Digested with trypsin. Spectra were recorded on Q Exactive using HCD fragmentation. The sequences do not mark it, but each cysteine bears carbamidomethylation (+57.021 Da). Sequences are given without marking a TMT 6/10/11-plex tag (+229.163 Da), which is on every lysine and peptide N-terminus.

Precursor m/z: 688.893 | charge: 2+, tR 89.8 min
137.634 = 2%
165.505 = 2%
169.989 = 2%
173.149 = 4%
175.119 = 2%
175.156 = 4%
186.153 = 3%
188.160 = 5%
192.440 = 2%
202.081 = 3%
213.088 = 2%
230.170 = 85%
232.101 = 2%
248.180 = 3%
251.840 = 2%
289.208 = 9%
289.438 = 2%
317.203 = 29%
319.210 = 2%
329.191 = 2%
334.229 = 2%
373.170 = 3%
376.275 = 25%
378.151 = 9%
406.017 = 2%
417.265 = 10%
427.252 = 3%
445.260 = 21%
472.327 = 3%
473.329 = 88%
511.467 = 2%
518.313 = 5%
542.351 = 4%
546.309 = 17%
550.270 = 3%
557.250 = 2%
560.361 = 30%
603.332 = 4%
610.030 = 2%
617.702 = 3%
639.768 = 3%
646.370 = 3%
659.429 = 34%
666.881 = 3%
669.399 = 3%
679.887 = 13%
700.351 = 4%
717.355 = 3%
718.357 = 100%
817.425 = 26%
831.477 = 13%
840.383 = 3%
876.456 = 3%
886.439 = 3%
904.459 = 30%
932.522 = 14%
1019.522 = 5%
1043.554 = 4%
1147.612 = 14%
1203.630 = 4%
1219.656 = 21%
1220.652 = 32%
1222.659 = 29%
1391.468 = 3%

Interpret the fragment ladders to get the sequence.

Neutral mass 1375.771 Da (precursor m/z 688.893, 2+).

y ladder, read from the C-terminal end, beginning with water plus a proton (19.018):
y1 376.275: +357.257 = K(+229.16)
y2 473.329: +97.054 = P
y3 560.361: +87.032 = S
y4 659.429: +99.068 = V
y6 831.477: +172.048 = a mass that would fit D + G
y7 932.522: +101.045 = T
Last y ion to MH+: 444.26 = a mass that would fit N + T, or Q + S, after taking off the terminal +229.16

b ions read from the N-terminal end; the starting point is a proton (1.007):
b1 317.203: +316.196 = S with the terminal +229.16
b2 445.260: +128.057 = Q
b3 546.309: +101.049 = T
b4 603.332: +57.023 = G
b5 718.357: +115.025 = D
b6 817.425: +99.068 = V
b7 904.459: +87.034 = S
(MH+ - H2O) less the final b ion: 454.31 = a mass that would fit K(+229.16) + P

The peptide assignment is SQTGDVSPK, for which the calculated mass is 1375.771 Da.

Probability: 0.99
Labelled peaks:
  230.170 intact tag
  289.208 a1
  317.203 b1
  373.170 internal TGDV
  376.275 y1
  417.265 a2
  427.252 b2-18
  445.260 b2
  473.329 y2
  518.313 a3
  542.351 y3-18
  546.309 b3
  560.361 y3
  603.332 b4
  659.429 y4
  679.887 precursor-18^2+
  700.351 b5-18
  718.357 b5
  817.425 b6
  831.477 y6
  886.439 b7-18
  904.459 b7
  932.522 y7
  1043.554 y8-17